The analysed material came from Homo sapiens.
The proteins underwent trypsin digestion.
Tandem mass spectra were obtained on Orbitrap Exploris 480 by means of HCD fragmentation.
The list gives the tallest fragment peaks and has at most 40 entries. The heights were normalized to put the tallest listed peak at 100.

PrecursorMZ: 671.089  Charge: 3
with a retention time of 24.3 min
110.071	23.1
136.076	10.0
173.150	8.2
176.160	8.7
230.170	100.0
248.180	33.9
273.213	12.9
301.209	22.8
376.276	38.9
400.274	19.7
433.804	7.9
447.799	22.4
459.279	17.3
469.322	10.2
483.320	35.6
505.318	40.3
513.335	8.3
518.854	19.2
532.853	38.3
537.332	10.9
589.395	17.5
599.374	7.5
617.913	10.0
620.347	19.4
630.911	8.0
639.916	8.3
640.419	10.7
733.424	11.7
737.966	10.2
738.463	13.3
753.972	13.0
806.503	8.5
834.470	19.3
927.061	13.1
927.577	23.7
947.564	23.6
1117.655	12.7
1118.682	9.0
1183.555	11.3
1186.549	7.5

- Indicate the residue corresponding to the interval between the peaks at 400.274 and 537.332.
  The spacing comes out at 137.058. That corresponds to histidine (H), residue mass 137.059.

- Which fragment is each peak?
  {"376.276": "y1", "505.318": "y2", "620.347": "y3", "733.424": "y4", "834.470": "y5", "947.564": "y6", "1117.655": "y8", "737.966": "y9++", "806.503": "y10++", "301.209": "b1", "400.274": "b2", "537.332": "b3", "447.799": "b4++", "483.320": "b5++", "532.853": "b6++", "589.395": "b7++", "639.916": "b8++", "753.972": "b10++", "630.911": "b8-H2O++", "273.213": "a1", "110.071": "immonium H", "230.170": "cleaved tag", "640.419": "b8++ M+1", "738.463": "y9++ M+1"}

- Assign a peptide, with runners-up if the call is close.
  [TMT6plex]-AVHK[TMT6plex]AVLTIDEK[TMT6plex]
Reliability: almost certain

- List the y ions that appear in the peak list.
  y1, y2, y3, y4, y5, y6, y8, y9 and y10.

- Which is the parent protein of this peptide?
  Alpha-1-antitrypsin (SERPINA1, P01009), residues 356 to 367.

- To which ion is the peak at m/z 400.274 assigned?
  m/z 400.274, ion b2, the first 2 residues (AV), charge 1+.

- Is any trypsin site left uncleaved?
  Count: 1. Location: after K4.